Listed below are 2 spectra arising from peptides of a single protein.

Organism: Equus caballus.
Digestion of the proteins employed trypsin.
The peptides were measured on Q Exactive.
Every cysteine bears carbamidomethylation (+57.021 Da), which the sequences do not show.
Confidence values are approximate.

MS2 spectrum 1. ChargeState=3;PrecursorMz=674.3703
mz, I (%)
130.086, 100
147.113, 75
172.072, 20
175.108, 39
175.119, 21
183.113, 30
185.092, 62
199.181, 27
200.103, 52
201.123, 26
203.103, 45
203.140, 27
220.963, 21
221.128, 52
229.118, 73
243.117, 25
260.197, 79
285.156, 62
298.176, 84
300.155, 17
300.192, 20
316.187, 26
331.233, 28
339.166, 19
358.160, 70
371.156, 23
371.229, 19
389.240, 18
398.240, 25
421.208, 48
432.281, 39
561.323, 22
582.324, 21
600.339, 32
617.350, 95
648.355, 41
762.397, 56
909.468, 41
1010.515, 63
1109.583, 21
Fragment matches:
ion	m/z
y1-NH3	130.086
y1	147.113
internal NG	172.072
a2	175.108
internal VT-H2O	183.113
b2-H2O	185.092
internal AQ	200.103
internal VT	201.123
b2	203.103
y2	260.197
internal ING	285.156
b3-H2O	298.176
b3	316.187
y3	331.233
internal LING	398.240
y4	432.281
y5	561.323
b6-H2O	582.324
b6	600.339
y6	648.355
y7	762.397
y8	909.468
y9	1010.515
y10	1109.583
Interpretation: TTLINGIAQVTFNSETAIK - very strong

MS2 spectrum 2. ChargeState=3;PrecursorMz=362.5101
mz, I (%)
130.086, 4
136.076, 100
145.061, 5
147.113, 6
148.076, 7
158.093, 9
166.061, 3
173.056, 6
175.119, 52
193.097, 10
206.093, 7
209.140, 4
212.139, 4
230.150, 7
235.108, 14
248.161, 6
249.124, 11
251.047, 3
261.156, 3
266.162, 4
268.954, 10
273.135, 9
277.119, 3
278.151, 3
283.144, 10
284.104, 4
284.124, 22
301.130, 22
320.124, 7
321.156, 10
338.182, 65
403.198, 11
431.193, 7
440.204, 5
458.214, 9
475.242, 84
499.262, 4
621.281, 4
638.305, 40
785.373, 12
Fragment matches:
ion	m/z
imm(Y)	136.076
internal GD-CO	145.061
y1-NH3	158.093
internal GD	173.056
y1	175.119
internal YH-CO	273.135
b3-NH3	284.124
internal YH	301.130
internal GDF	320.124
y2-NH3	321.156
y2	338.182
b4-NH3	431.193
y3-NH3	458.214
y3	475.242
y4-NH3	621.281
y4	638.305
y5	785.373
Interpretation: KGDFYHYR - very strong

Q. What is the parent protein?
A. Complement C5 (C5, A0A9L0RMF3).